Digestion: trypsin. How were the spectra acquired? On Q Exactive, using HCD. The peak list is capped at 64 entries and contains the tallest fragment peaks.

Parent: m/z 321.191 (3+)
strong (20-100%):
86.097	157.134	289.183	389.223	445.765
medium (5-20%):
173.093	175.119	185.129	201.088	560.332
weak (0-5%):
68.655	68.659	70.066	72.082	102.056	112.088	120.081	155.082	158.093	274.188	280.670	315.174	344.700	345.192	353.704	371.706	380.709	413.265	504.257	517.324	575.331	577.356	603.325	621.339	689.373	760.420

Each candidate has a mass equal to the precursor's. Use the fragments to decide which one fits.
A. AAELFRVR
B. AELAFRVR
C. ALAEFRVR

The answer is C.

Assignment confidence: 99%
Peak labels: 175.119 y1; 274.188 y2; 577.356 y4; 289.183 y4^2; 353.704 y5^2; 389.223 y6^2; 445.765 y7^2; 185.129 b2; 158.093 y1-17; 413.265 y3-17; 560.332 y4-17; 280.670 y4-17^2; 689.373 y5-17; 344.700 y5-18^2; 345.192 y5-17^2; 380.709 y6-17^2; 157.134 a2; 173.093 int(AE-28); 201.088 int(AE); 504.257 int(AEFR); 72.082 Imm-V; 86.097 Imm-L/I; 102.056 Imm-E; 112.088 Imm-R-17; 120.081 Imm-F